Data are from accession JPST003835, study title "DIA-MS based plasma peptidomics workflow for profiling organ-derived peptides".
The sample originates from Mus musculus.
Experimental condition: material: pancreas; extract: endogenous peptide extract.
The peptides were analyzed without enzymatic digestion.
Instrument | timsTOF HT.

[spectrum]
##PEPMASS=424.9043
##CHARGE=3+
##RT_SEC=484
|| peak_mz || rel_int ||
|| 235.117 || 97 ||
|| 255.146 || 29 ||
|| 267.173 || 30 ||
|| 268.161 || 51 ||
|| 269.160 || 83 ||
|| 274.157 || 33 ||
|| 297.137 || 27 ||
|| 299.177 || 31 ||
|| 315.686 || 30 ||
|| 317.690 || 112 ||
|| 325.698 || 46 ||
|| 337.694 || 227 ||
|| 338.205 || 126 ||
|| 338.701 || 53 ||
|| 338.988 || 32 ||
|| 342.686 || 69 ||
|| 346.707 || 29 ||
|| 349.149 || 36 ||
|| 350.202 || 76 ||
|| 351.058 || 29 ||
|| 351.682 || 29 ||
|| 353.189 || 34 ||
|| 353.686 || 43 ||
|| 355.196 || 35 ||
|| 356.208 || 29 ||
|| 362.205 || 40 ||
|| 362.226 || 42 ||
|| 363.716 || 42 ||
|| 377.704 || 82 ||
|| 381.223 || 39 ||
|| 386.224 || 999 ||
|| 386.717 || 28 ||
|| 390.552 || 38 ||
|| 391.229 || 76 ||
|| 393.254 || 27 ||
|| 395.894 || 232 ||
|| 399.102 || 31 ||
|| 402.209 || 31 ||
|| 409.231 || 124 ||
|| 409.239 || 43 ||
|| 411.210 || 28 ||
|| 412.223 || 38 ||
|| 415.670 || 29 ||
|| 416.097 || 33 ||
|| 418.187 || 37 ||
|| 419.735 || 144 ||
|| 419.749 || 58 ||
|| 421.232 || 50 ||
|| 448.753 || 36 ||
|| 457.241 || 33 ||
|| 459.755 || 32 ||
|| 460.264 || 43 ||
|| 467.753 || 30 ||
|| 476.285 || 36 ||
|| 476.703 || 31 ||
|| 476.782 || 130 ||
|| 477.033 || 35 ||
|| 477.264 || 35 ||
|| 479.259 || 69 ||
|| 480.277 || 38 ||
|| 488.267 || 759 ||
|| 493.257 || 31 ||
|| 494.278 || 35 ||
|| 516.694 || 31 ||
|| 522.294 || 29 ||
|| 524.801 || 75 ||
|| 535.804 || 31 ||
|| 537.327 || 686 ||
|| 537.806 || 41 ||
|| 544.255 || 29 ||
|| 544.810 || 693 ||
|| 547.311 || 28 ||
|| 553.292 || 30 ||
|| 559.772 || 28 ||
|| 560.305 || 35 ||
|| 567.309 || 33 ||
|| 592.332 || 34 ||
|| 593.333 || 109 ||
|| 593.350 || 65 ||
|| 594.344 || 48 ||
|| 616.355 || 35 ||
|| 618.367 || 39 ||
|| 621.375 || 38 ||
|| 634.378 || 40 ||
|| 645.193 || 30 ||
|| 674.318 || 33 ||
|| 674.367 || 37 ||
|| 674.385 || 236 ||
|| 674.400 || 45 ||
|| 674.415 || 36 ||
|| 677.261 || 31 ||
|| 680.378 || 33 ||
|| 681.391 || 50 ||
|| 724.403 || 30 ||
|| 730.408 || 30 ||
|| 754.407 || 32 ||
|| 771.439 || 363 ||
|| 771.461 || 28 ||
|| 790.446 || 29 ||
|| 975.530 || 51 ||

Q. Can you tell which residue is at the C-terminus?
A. Histidine, i.e. H.

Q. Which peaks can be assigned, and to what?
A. 337.694 y5^2+, 355.196 b4, 377.704 y6-17^2+, 386.224 y6^2+, 395.894 y10^3+, 409.231 y3, 459.755 y7^2+, 488.267 y8^2+, 537.327 y4, 544.810 y9^2+, 593.333 y10^2+, 674.385 y5, 754.407 y6-17, 771.439 y6, 975.530 y8

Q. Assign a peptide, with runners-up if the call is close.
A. SPIGFPHKRPH
Assignment confidence: firm